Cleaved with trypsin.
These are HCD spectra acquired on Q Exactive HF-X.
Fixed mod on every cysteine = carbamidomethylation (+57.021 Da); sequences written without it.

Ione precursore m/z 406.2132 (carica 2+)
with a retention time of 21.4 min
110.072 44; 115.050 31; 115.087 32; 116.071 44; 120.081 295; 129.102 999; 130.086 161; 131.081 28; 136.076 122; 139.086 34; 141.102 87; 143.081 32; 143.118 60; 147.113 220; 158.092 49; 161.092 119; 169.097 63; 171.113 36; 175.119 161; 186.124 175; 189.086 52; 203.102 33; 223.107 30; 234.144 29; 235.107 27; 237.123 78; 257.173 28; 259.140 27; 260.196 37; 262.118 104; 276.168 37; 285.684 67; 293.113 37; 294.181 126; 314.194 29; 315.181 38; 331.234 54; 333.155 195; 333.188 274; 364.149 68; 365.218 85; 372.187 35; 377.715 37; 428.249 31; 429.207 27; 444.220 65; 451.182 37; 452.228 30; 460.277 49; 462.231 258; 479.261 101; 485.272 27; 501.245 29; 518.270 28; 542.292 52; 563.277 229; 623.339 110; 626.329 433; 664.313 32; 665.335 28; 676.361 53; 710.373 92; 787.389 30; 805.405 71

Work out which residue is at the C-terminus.
Residue: lysine (K).

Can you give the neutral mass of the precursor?
810.412 Da [(m/z − 1.00728) × 2].

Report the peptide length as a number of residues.
7 residues.

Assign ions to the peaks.
y(1)-H2O = 129.102, y(1)-NH3 = 130.086, immonium Y = 136.076, y(1) = 147.113, a(2) = 161.092, b(2) = 189.086, y(2) = 260.196, y(3) = 331.234, y(4) = 460.277, y(5) = 623.339, y(6) = 710.373

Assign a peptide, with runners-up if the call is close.
TSYEAIK
Confidence: 0.99
Probable co-eluting peptide: GKFNAFK/2 at m/z 406.23, with b(2) = 186.124, y(2) = 294.181, y(3) = 365.218, y(4) = 479.261, b(5) = 518.270, y(5) = 626.329, b(6) = 665.335